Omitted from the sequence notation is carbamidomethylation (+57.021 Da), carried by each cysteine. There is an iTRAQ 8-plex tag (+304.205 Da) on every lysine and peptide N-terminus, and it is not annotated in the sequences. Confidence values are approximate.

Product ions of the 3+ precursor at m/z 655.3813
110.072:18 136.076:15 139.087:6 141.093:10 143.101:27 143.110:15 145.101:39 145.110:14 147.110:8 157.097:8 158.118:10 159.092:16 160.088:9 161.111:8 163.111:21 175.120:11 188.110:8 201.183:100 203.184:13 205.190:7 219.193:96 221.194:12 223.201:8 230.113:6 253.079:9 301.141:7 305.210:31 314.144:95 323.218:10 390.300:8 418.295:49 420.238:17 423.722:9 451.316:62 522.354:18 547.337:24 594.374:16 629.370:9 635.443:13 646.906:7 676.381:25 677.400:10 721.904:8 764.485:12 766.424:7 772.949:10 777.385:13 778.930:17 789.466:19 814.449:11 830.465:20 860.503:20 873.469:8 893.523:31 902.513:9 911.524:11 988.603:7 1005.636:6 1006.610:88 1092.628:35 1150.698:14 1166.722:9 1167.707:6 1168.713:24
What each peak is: 305.210 [cleaved tag]; 420.238 [b1]; 451.316 [y1]; 594.374 [y7^2]; 677.400 [y3]; 772.949 [y10^2]; 777.385 [b4]
Call: DLEDLQLRPEK
Chance of being right: 40%
Next best: anything else (confidence 60%)

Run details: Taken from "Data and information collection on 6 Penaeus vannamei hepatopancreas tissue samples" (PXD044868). Sample species: Penaeus vannamei. Recorded for this sample: material: hepatopancreas; treatment: white spot syndrome virus infection; time: 12 h post infection. Proteolysis: trypsin. Measured on Q Exactive HF.